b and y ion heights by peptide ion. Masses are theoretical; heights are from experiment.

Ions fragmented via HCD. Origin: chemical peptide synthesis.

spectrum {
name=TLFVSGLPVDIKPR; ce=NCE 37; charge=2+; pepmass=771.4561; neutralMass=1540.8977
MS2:
(824.499 100%) <y7>
(1081.636 82%) <y10>
(215.139 74%) <b2>
(513.351 58%) <y4>
(994.604 29%) <y9>
(1180.705 29%) <y11>
(362.207 28%) <b3>
(272.172 17%) <y2>
(1327.773 17%) <y12>
(412.753 11%) <y7 2+>
(400.267 10%) <y3>
(937.583 10%) <y8>
(175.119 8%) <y1>
(628.378 7%) <y5>
(727.446 3%) <y6>
(605.329 2%) <b6>
(461.276 2%) <b4>
}

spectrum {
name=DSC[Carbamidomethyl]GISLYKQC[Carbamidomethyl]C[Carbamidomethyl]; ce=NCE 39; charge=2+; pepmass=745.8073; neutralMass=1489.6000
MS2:
(179.048 100%) <y1>
(339.079 44%) <y2>
(595.233 42%) <y4>
(420.118 35%) <b4>
(203.066 30%) <b2>
(758.296 18%) <y5>
(363.097 14%) <b3>
(467.138 14%) <y3>
(958.412 8%) <y7>
(871.380 3%) <y6>
(533.202 3%) <b5>
(1128.518 2%) <y9>
(620.234 2%) <b6>
}

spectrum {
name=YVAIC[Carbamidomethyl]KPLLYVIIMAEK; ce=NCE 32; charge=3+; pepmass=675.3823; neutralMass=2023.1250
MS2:
(1289.754 100%) <y11>
(263.139 58%) <b2>
(881.504 49%) <y15 2+>
(704.401 46%) <y6>
(591.317 32%) <y5>
(966.533 31%) <y8>
(803.470 28%) <y7>
(334.176 27%) <b3>
(478.233 25%) <y4>
(1058.607 20%) <b9>
(789.443 16%) <y13 2+>
(347.193 15%) <y3>
(709.428 12%) <y12 2+>
(1079.617 9%) <y9>
(1417.849 9%) <y12>
(147.113 8%) <y1>
(845.985 7%) <y14 2+>
(529.807 7%) <b9 2+>
(276.155 7%) <y2>
(945.523 7%) <b8>
(1221.670 6%) <b10>
(1577.879 4%) <y13>
(1192.701 4%) <y10>
(473.265 4%) <b8 2+>
(607.291 3%) <b5>
(645.380 3%) <y11 2+>
(611.339 3%) <b10 2+>
(1320.738 3%) <b11>
(931.038 2%) <y16 2+>
(735.386 2%) <b6>
(447.260 2%) <b4>
}

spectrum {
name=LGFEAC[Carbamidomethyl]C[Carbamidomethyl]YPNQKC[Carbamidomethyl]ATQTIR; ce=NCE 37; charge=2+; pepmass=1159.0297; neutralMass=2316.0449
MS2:
(1316.674 100%) <y11>
(849.425 31%) <y7>
(1219.621 18%) <y10>
(1479.737 17%) <y12>
(977.520 15%) <y8>
(175.119 15%) <y1>
(618.357 14%) <y5>
(1105.578 12%) <y9>
(1639.768 11%) <y13>
(689.394 7%) <y6>
(318.181 7%) <b3>
(447.224 6%) <b4>
(288.203 5%) <y2>
(389.251 5%) <y3>
}

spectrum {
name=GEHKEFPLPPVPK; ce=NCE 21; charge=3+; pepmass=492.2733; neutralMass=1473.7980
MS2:
(469.740 100%) <b8 2+>
(537.340 89%) <y5>
(269.173 28%) <y5 2+>
(413.198 15%) <b7 2+>
(374.242 14%) <y7 2+>
(938.473 13%) <b8>
(364.672 12%) <b6 2+>
(616.327 12%) <b11 2+>
(728.336 11%) <b6>
(244.166 11%) <y2>
(518.267 10%) <b9 2+>
(440.287 8%) <y4>
(747.476 8%) <y7>
(644.874 7%) <y11 2+>
(650.424 4%) <y6>
(147.113 3%) <y1>
(581.268 3%) <b5>
(576.345 2%) <y10 2+>
(452.225 2%) <b4>
(566.793 2%) <b10 2+>
(447.776 2%) <y8 2+>
(664.854 1%) <b12 2+>
(187.071 1%) <b2>
(324.130 1%) <b3>
}

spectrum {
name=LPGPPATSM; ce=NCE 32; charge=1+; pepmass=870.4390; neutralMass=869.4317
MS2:
(603.281 100%) <y6>
(757.355 38%) <y8>
(506.228 16%) <y5>
(660.302 15%) <y7>
(365.218 10%) <b4>
(533.308 9%) <b6>
(211.144 6%) <b2>
(268.166 6%) <b3>
(634.356 4%) <b7>
(338.138 2%) <y3>
(462.271 2%) <b5>
(237.090 2%) <y2>
(150.058 1%) <y1>
(409.175 1%) <y4>
}

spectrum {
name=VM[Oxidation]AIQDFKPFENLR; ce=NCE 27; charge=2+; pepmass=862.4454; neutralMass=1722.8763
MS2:
(775.410 100%) <y6>
(1293.659 52%) <y10>
(318.148 44%) <b3>
(739.394 41%) <y12 2+>
(1050.573 41%) <y8>
(1165.600 40%) <y9>
(431.232 24%) <b4>
(903.505 23%) <y7>
(674.318 20%) <b6>
(247.111 19%) <b2>
(1477.780 18%) <y12>
(703.875 17%) <y11 2+>
(175.119 14%) <y1>
(647.333 10%) <y10 2+>
(1406.743 9%) <y11>
(812.911 9%) <y13 2+>
(402.246 9%) <y3>
(583.304 6%) <y9 2+>
(559.291 5%) <b5>
(678.357 5%) <y5>
}

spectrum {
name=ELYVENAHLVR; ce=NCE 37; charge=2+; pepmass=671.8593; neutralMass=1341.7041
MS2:
(838.453 100%) <y7>
(243.134 71%) <b2>
(937.521 66%) <y8>
(709.410 55%) <y6>
(1100.585 45%) <y9>
(524.330 30%) <y4>
(175.119 29%) <y1>
(595.367 26%) <y5>
(387.271 19%) <y3>
(406.197 17%) <b3>
(274.187 15%) <y2>
(469.264 9%) <y8 2+>
(419.730 6%) <y7 2+>
(550.796 5%) <y9 2+>
(355.209 4%) <y6 2+>
(505.266 2%) <b4>
(298.187 2%) <y5 2+>
(956.447 1%) <b8>
(1213.669 1%) <y10>
(607.338 1%) <y10 2+>
(819.388 1%) <b7>
(1069.531 1%) <b9>
}

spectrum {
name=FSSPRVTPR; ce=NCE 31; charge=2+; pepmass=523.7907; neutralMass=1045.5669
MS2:
(175.119 100%) <y1>
(775.410 94%) <b7>
(363.224 78%) <y6 2+>
(235.108 58%) <b2>
(272.172 47%) <y2>
(472.288 47%) <y4>
(450.257 30%) <y8 2+>
(406.741 30%) <y7 2+>
(373.219 26%) <y3>
(575.294 24%) <b5>
(872.462 12%) <b8>
(674.362 8%) <b6>
}

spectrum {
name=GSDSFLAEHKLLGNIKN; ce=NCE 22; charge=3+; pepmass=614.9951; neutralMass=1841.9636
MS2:
(133.061 100%) <y1>
(855.962 68%) <b16 2+>
(675.399 51%) <y12 2+>
(792.449 44%) <y14 2+>
(849.962 40%) <y15 2+>
(618.857 40%) <y11 2+>
(748.933 33%) <y13 2+>
(593.299 24%) <b11 2+>
(791.915 21%) <b15 2+>
(658.388 15%) <y6>
(583.338 14%) <y10 2+>
(545.304 13%) <y5>
(649.841 12%) <b12 2+>
(347.120 12%) <b4>
(607.272 10%) <b6>
(145.061 9%) <b2>
(518.817 8%) <y9 2+>
(261.156 6%) <y2>
(494.188 6%) <b5>
(536.757 6%) <b10 2+>
(450.287 6%) <y8 2+>
(735.373 4%) <b14 2+>
(260.088 3%) <b3>
}